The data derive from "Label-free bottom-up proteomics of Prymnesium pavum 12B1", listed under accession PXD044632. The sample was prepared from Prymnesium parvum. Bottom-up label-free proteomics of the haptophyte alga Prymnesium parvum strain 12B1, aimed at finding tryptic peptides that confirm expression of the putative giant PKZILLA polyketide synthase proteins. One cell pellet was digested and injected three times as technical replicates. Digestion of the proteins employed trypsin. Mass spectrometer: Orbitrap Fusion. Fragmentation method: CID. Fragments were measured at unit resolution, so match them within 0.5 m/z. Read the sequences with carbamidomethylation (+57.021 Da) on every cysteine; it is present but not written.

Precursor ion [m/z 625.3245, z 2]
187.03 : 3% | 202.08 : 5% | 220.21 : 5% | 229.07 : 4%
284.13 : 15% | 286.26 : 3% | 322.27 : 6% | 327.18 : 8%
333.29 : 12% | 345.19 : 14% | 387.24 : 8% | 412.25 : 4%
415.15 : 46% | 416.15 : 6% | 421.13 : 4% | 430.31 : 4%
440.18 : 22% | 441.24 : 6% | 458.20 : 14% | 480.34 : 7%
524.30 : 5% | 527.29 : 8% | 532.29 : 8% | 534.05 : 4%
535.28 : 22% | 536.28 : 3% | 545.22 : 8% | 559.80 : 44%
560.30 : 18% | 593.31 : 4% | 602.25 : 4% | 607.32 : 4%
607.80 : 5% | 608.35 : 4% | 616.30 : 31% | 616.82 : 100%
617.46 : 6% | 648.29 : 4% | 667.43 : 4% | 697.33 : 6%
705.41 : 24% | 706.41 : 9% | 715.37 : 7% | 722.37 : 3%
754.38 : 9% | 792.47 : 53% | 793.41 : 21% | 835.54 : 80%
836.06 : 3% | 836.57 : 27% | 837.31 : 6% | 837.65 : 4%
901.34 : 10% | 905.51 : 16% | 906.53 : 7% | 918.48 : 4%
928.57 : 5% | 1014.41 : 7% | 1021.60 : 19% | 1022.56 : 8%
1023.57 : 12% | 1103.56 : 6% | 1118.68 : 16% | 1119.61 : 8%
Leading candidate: MPGEPTLTYIK
Posterior probability: 0.95
Modified residues: none; Formula: C57H92N12O17S; Calculated monoisotopic mass: 1248.6424 Da; Explained intensity: 41%; Backbone bonds with an ion: 6 of 10; Precursor neutral mass: 1248.634 Da
Labelled peaks: 229.07 [b2], 286.26 [b3], 387.24 [a4], 415.15 [b4], 416.15 [b4 13C], 524.30 [y4], 559.80 [y10++], 616.82 [parent-H2O++], 835.54 [y7], 1021.60 [y9], 1022.56 [y9 13C], 1103.56 [b10], 1118.68 [y10], 1119.61 [y10 13C]